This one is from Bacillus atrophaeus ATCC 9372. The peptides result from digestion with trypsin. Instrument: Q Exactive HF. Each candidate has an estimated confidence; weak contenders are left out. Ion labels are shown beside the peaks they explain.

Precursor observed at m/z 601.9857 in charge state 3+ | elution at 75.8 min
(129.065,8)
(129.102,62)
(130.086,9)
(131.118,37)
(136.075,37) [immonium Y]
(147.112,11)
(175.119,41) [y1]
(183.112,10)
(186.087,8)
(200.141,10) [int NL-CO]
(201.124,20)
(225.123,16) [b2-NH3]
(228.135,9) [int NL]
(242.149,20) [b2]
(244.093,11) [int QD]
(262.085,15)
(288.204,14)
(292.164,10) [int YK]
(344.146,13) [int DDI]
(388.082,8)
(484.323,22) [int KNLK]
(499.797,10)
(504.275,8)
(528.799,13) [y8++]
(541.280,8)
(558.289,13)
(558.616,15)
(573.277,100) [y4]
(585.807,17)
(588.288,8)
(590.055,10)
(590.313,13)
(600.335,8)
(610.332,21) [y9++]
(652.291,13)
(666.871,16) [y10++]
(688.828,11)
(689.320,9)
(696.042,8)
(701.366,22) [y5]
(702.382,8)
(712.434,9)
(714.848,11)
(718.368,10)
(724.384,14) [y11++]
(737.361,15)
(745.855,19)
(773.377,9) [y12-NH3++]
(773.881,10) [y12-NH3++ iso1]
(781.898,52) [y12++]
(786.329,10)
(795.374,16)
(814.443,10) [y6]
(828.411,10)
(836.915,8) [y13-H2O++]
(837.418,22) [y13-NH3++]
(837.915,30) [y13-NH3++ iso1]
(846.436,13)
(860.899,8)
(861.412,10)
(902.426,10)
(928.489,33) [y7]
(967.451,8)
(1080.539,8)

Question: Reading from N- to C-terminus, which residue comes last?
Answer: R, that is, arginine.

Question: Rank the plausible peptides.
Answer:
1. LQDDIYKNLKPWDR | 99%